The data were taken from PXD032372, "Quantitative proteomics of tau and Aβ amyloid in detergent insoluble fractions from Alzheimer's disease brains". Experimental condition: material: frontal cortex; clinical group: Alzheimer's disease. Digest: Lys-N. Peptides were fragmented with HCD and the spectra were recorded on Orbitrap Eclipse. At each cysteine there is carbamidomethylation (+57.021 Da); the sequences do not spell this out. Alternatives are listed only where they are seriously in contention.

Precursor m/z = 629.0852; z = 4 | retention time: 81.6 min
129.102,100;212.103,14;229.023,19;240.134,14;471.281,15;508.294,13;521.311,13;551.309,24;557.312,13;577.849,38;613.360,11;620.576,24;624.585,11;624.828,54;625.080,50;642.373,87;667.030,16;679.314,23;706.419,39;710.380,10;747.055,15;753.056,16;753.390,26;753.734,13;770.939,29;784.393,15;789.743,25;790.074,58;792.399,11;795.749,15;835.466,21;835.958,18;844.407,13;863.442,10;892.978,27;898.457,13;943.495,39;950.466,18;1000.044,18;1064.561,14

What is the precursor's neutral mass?
First m/z − 1.00728, then × 4: 2512.312 Da.

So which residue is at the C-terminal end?
Glutamate (E).

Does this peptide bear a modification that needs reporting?
The answer is no.

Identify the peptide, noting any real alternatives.
KQEELTDEEKEIINRVIARAE (0.99)

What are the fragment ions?
642.373,y11^2+
624.828,precursor-17^4+
625.080,precursor-17^4+ 13C
706.419,y12^2+
943.495,y16^2+
577.849,y10^2+
770.939,y13^2+
892.978,y15^2+
753.390,y19^3+ 13C
835.466,y14^2+
1000.044,y17^2+
667.030,y17^3+
753.056,y19^3+
795.749,y20^3+
784.393,b13-18^2+
471.281,y12^3+
1064.561,y18^2+
240.134,b2-17
521.311,y9^2+
844.407,b7
557.312,y14^3+
624.585,precursor-18^4+
Looks chimeric with: KKVADALTNAVAHVDDM(ox)PNALSALSDLHAH (5+, m/z 628.92): b6 613.360, y6 679.314, y7 792.399, y9 950.466